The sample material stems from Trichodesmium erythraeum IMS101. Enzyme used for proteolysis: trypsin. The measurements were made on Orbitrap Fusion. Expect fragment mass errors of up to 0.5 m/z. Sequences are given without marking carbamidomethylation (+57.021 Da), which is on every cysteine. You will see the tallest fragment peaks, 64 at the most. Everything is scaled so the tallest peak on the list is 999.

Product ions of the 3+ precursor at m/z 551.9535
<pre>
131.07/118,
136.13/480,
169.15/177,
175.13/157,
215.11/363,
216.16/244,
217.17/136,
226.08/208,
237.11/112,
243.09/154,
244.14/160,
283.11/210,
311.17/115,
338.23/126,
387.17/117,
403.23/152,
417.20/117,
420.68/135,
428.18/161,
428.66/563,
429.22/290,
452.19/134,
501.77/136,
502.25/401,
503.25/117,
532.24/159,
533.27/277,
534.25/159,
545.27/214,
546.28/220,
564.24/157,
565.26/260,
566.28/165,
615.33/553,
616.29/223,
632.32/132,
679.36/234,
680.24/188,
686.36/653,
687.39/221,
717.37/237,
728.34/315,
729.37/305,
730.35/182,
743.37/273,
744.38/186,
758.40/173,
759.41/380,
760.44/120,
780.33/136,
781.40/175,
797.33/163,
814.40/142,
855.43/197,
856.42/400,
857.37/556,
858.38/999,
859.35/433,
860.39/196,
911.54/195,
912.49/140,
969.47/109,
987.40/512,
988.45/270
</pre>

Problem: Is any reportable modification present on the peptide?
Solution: No.

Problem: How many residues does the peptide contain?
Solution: 14 residues.

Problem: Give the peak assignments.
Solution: [(175.13, "y1 +R"), (403.23, "y3 +NN"), (502.25, "y4 +V"), (615.33, "y5 +L"), (686.36, "y6 +A"), (814.40, "y7 +Q"), (911.54, "y8 +P"), (338.23, "b3 +SLH"), (452.19, "b4 +N"), (743.37, "b6 +YQ"), (420.68, "b7²⁺ +P"), (546.28, "prec-H2O³⁺"), (136.13, "imm Y"), (503.25, "y4 isotope"), (616.29, "y5 isotope"), (687.39, "y6 isotope"), (912.49, "y8 isotope")]

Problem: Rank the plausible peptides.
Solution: SLHNYQPQALVNNR
Match confidence: 99%

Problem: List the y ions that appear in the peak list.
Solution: y1, y3, y4, y5, y6, y7 and y8.

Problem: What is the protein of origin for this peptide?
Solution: Phosphonate metabolism protein PhnM (Tery_5003, Q10V07), residues 120 to 133.